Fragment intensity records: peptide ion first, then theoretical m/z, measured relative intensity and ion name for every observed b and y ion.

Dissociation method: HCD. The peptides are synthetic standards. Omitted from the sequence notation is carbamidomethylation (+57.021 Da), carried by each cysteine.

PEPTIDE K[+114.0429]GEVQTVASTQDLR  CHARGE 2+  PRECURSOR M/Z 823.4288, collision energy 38
175.119 = 2500 y1
288.203 = 9999 y2
300.167 = 1400 b2
403.230 = 400 y3
429.209 = 3501 b3
528.278 = 1400 b4
531.289 = 400 y4
632.336 = 800 y5
656.336 = 500 b5
719.368 = 2300 y6
757.384 = 300 b6
790.405 = 5200 y7
889.474 = 3300 y8
990.521 = 6098 y9
1118.580 = 4599 y10
1217.648 = 2600 y11
1346.691 = 1600 y12
1403.713 = 1700 y13

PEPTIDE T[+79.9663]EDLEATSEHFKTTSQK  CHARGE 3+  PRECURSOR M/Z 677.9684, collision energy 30
147.113 = 800 y1
311.064 = 200 b2
362.203 = 300 y3
426.091 = 200 b3
463.251 = 400 y4
488.764 = 900 y8 2+
564.299 = 700 y5
596.801 = 1600 y10 2+
647.325 = 3401 y11 2+
682.844 = 8598 y12 2+
692.394 = 800 y6
747.365 = 8998 y13 2+
803.907 = 9999 y14 2+
839.462 = 900 y7
861.421 = 9198 y15 2+
925.942 = 4399 y16 2+
976.521 = 600 y8
1192.596 = 400 y10
1293.643 = 300 y11

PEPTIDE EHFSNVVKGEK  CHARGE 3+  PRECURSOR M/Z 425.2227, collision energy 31
147.113 = 7699 y1
231.140 = 900 y4 2+
267.109 = 5200 b2
276.155 = 600 y2
280.674 = 1200 y5 2+
330.208 = 400 y6 2+
333.177 = 9301 y3
387.229 = 800 y7 2+
414.177 = 1600 b3
430.745 = 3401 y8 2+
461.272 = 9999 y4
499.756 = 400 b9 2+
501.209 = 600 b4
504.280 = 3899 y9 2+
560.340 = 7797 y5
564.278 = 600 b10 2+
572.809 = 600 y10 2+
615.252 = 3798 b5
659.409 = 1100 y6
714.321 = 2300 b6
773.452 = 1500 y7
813.389 = 700 b7
860.484 = 1999 y8

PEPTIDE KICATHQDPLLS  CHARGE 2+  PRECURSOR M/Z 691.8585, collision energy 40
110.071 = 1999 immonium H
219.134 = 900 y2
242.186 = 600 b2
356.184 = 800 b6 2+
402.217 = 300 b3
420.213 = 800 b7 2+
429.271 = 300 y4
455.735 = 200 y8 2+
473.254 = 200 b4
477.727 = 9999 b8 2+
526.253 = 1500 b9 2+
574.302 = 500 b5
582.795 = 400 b10 2+
711.361 = 2099 b6
839.419 = 800 b7
954.446 = 3100 b8
1051.499 = 300 b9
1164.583 = 300 b10

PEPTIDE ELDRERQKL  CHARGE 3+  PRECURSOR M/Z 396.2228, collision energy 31
132.102 = 2700 y1
260.197 = 500 y2
400.206 = 2199 b6 2+
415.254 = 1800 y6 2+
464.236 = 9999 b7 2+
472.767 = 6699 y7 2+
514.262 = 900 b4
528.283 = 9901 b8 2+
529.309 = 4699 y8 2+
544.357 = 200 y4
643.305 = 400 b5
673.399 = 300 y5
799.406 = 200 b6

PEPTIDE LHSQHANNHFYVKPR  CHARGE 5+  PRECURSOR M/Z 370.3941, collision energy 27
136.589 = 800 y2 2+
175.119 = 2700 y1
250.171 = 200 y4 2+
251.150 = 2400 b2
270.494 = 200 y6 3+
272.172 = 9999 y2
302.154 = 400 b5 2+
316.180 = 600 y7 3+
331.703 = 1100 y5 2+
337.672 = 200 b6 2+
347.165 = 600 b9 3+
394.694 = 300 b7 2+
396.188 = 1100 b10 3+
400.267 = 2900 y3
405.237 = 1500 y6 2+
415.888 = 500 y10 3+
450.543 = 400 b11 3+
451.715 = 700 b8 2+
461.574 = 1100 y11 3+
466.241 = 200 b4
473.767 = 600 y7 2+
499.335 = 3701 y4
520.244 = 3100 b9 2+
530.788 = 500 y8 2+
533.271 = 300 y13 3+
587.809 = 700 y9 2+
593.779 = 1300 b10 2+
603.300 = 200 b5
623.328 = 600 y10 2+
662.398 = 3100 y5
674.337 = 200 b6
675.310 = 500 b11 2+
809.467 = 800 y6
902.423 = 400 b8

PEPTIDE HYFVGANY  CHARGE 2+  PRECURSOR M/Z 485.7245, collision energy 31
182.081 = 5000 y1
274.137 = 400 b4 2+
296.124 = 1300 y2
301.130 = 7997 b2
302.648 = 300 b5 2+
448.198 = 6000 b3
547.266 = 3200 b4
604.288 = 9999 b5
675.325 = 3899 b6
789.368 = 1200 b7

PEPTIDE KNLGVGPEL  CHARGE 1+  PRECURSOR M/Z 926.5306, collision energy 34
243.145 = 2199 b2
261.145 = 400 y2
356.229 = 3200 b3
358.197 = 6601 y3
413.251 = 3000 b4
415.219 = 6498 y4
512.319 = 9999 b5
514.287 = 1500 y5
569.341 = 3501 b6
571.309 = 1999 y6
666.393 = 900 b7
684.393 = 1800 y7
795.436 = 1600 b8
798.436 = 400 y8

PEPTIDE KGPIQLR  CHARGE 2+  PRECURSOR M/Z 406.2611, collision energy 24
175.119 = 600 y1
186.124 = 600 b2
288.203 = 200 y2
313.703 = 3100 y5 2+
342.214 = 500 y6 2+
396.261 = 100 b4
416.262 = 1000 y3
529.346 = 600 y4
626.398 = 3200 y5
637.403 = 200 b6
683.420 = 9999 y6

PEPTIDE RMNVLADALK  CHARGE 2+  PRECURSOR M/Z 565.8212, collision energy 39
147.113 = 5000 y1
260.197 = 1500 y2
307.676 = 500 b5 2+
331.234 = 600 y3
402.192 = 400 b3
501.260 = 2199 b4
614.344 = 900 b5
685.381 = 800 b6
800.408 = 9999 b7
871.445 = 3501 b8
984.530 = 700 b9

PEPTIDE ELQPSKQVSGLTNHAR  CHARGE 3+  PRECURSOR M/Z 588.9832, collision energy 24
243.134 = 454 b2
299.656 = 227 y5 2+
371.193 = 909 b3
384.709 = 454 y7 2+
428.225 = 682 y8 2+
497.258 = 454 y4
598.306 = 1136 y5
649.352 = 227 y12 2+
697.879 = 9999 y13 2+
761.908 = 909 y14 2+
768.411 = 682 y7
811.431 = 227 b7
855.443 = 1136 y8

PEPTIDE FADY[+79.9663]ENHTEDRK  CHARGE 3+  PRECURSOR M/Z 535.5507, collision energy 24
219.113 = 1999 b2
303.214 = 300 y2
334.140 = 300 b3
393.199 = 100 y6 2+
418.241 = 100 y3
450.220 = 400 y7 2+
479.161 = 200 b7 2+
514.741 = 200 y8 2+
529.684 = 100 b8 2+
547.283 = 300 y4
636.256 = 1000 y9 2+
648.331 = 400 y5
651.719 = 200 b10 2+
693.770 = 9999 y10 2+
729.288 = 5898 y11 2+

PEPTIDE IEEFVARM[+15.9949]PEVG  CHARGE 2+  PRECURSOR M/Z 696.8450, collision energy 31
175.108 = 1600 y2
243.134 = 9999 b2
372.177 = 5000 b3
401.203 = 1600 y4
423.229 = 300 b7 2+
496.747 = 1400 b8 2+
519.245 = 1700 b4
545.273 = 400 b9 2+
548.238 = 400 y5
609.795 = 1500 b10 2+
618.313 = 800 b5
659.329 = 400 b11 2+
689.350 = 400 b6
704.340 = 1600 y6
775.377 = 5097 y7
845.452 = 1800 b7
874.445 = 3200 y8
992.487 = 2600 b8
1021.514 = 2400 y9
1150.556 = 3200 y10
1218.582 = 1500 b10
1279.599 = 400 y11